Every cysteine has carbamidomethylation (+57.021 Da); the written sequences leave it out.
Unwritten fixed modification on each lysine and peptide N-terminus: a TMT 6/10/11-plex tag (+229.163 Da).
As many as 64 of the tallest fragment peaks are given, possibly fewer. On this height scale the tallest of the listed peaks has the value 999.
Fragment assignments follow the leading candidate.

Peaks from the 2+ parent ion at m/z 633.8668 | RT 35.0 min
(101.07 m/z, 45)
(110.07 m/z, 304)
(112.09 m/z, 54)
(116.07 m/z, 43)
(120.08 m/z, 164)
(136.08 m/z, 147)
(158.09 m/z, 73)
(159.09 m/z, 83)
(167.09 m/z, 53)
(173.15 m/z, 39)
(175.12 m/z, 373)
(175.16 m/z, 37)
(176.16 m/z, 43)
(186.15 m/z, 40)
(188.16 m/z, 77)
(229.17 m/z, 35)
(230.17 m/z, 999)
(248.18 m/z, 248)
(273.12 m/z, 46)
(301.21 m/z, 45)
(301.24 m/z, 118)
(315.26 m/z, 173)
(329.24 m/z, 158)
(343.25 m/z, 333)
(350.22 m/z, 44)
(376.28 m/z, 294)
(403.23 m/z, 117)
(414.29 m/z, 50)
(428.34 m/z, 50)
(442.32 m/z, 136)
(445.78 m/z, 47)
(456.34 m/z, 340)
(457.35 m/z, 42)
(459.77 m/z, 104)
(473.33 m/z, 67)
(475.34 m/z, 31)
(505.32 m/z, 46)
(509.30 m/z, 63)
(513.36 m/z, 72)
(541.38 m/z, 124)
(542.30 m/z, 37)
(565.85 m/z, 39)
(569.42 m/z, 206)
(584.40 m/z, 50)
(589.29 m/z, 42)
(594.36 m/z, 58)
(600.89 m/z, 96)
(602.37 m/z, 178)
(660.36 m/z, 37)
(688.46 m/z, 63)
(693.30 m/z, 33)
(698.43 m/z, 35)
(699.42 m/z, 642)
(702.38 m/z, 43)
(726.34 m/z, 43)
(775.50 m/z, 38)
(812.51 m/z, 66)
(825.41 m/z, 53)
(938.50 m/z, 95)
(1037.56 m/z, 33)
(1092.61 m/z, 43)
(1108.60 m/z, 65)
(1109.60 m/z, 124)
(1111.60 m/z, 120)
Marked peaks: y1 +R 175.12, y6 726.34, y7 +V 825.41, y8 +L 938.50, b1 +V 329.24, b2 +L 442.32, b4 +VF 688.46, b5 +S 775.50, b8 +TTD 1092.61, y1-17 158.09, y2-17 273.12, a1 301.24, imm R-17 112.09, imm F 120.08, tag ion 230.17
Candidate sequences:
#1 VLVFSTTDR 99%
Modifications: only the fixed ones
Elemental formula: C54[13C]4H96N13[15N]O17
Theoretical neutral mass: 1265.7182 Da
Matched intensity: 32%
Bond coverage: 6 of 8
Measured neutral mass: 1265.719 Da
Cleavage: one end was not made by the enzyme

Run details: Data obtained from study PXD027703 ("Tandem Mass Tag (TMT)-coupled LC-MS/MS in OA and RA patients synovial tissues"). The sample is from Homo sapiens. The digesting enzyme was trypsin. Acquired on Q Exactive with HCD.